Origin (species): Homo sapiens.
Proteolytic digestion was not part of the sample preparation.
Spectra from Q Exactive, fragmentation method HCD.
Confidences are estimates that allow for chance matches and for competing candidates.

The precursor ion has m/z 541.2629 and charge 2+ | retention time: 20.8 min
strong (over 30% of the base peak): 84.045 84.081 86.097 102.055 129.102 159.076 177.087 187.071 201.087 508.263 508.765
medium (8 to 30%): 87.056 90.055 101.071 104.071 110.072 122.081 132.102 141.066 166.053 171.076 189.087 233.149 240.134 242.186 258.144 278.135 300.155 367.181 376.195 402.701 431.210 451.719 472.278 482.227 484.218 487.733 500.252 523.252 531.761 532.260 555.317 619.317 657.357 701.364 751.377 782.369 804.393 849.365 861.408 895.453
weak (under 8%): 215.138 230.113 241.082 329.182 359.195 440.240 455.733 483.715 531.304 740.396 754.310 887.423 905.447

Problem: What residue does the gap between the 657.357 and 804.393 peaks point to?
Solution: Between the peaks lies a gap of 147.036, matching methionine (M) with oxidation, for which the residue mass is 147.035.

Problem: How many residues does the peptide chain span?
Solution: It contains 10 residues.

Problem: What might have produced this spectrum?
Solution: GELKTQM[Oxidation]TSA
Match confidence: 99%

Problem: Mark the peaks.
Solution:
  84.045 E-H2O immonium
  84.081 K-NH3 immonium
  86.097 L/I immonium
  90.055 y1
  101.071 Q immonium
  102.055 E immonium
  159.076 a2
  177.087 y2
  187.071 b2
  278.135 y3
  300.155 b3
  329.182 b6++
  402.701 b7++
  472.278 ELKT internal
  487.733 b9-H2O++
  532.260 p-H2O++
  657.357 b6
  740.396 b7-CH4SO
  782.369 y7
  804.393 b7
  887.423 b8-H2O
  895.453 y8
  905.447 b8